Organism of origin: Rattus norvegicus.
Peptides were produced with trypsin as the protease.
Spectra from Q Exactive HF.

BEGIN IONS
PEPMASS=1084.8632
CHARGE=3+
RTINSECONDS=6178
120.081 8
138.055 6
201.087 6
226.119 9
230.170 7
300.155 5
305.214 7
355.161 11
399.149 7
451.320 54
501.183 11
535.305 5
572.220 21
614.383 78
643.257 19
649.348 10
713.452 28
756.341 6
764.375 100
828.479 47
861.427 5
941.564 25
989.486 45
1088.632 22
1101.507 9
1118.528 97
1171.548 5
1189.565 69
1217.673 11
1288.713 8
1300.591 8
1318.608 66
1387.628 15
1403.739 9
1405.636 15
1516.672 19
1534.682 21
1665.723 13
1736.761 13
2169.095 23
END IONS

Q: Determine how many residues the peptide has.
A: It contains 23 residues.

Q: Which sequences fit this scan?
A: [TMTpro]-TENDPQEAESEMALDAEFLDVYK[TMTpro]
Posterior probability: 0.99
Other candidates: none in contention

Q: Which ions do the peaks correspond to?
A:
- Imm-F, 120.081
- int. EA, 201.087
- int. PQ, 226.119
- int. ALD, 300.155
- tag ion, 305.214
- int. PQE, 355.161
- y1, 451.320
- b2, 535.305
- y2, 614.383
- b3, 649.348
- y3, 713.452
- b4, 764.375
- y4, 828.479
- b5, 861.427
- y5, 941.564
- b6, 989.486
- y6, 1088.632
- b7-NH3, 1101.507
- b7, 1118.528
- b8-H2O, 1171.548
- b8, 1189.565
- y7, 1217.673
- y8, 1288.713
- b9-H2O, 1300.591
- b9, 1318.608
- b10-H2O, 1387.628
- y9, 1403.739
- b10, 1405.636
- b11-H2O, 1516.672
- b11, 1534.682
- b12, 1665.723
- b13, 1736.761

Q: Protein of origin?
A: Rab-like protein 6 (Rabl6, A6JT87), residues 116 to 138.

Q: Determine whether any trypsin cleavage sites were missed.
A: None were missed.

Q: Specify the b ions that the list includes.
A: b2, b3, b4, b5, b6, b7, b8, b9, b10, b11, b12 and b13.